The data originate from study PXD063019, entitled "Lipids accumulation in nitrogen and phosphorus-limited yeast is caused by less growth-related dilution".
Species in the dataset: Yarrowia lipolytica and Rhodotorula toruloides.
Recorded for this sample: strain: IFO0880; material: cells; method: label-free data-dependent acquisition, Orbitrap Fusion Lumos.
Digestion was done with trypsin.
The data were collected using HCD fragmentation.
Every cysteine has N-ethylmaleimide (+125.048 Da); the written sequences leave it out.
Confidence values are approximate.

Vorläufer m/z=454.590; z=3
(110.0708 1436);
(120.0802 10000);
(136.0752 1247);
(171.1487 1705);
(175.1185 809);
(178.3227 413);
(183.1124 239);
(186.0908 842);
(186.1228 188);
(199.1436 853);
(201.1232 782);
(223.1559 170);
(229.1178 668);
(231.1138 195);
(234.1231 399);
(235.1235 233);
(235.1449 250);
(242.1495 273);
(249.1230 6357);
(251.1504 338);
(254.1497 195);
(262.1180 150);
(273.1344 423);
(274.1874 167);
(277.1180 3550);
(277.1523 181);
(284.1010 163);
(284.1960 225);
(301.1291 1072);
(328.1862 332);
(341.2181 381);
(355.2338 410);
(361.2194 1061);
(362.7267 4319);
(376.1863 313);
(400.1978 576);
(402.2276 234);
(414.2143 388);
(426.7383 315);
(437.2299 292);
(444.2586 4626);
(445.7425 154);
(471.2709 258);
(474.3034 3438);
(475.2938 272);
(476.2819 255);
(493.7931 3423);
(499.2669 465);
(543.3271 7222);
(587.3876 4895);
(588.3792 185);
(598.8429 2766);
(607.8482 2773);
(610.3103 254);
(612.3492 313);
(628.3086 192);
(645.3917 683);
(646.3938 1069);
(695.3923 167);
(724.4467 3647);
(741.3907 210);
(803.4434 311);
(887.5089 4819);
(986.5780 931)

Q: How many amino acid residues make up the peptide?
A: Number of residues: 11.

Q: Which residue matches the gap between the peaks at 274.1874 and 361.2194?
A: Here the gap is 87.0320, a match for serine (S) with its residue mass of 87.0320.

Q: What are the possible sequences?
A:
  FEVVYHLLSVR (prob. 0.99)

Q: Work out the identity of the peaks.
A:
- 110.0708: H immonium
- 120.0802: F immonium
- 136.0752: Y immonium
- 171.1487: internal-VV-CO
- 175.1185: y1
- 183.1124: internal-LS-H2O
- 199.1436: internal-VV
- 201.1232: internal-LS
- 223.1559: internal-HL-CO
- 229.1178: internal-EV
- 249.1230: a2
- 251.1504: internal-HL
- 273.1344: internal-YH-CO
- 274.1874: y2
- 277.1180: b2
- 301.1291: internal-YH
- 328.1862: internal-EVV
- 361.2194: y3
- 362.7267: y6(2+)
- 376.1863: b3
- 400.1978: internal-VYH
- 414.2143: internal-YHL
- 444.2586: y7(2+)
- 474.3034: y4
- 493.7931: y8(2+)
- 499.2669: internal-VVYH
- 543.3271: y9(2+)
- 587.3876: y5
- 598.8429: y10-H2O(2+)
- 607.8482: y10(2+)
- 724.4467: y6
- 887.5089: y7
- 986.5780: y8

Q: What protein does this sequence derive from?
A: RHTO0S02e02344g1_1 (RHTO0S_02e02344g, A0A061AFX6, Rhodotorula toruloides), residues 139 to 149 (not unique: other genes encoding it, 3).

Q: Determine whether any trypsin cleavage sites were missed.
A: None present.

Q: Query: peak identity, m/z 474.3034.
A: m/z 474.3034 represents y4, namely the last 4 residues (LSVR), charge 1+.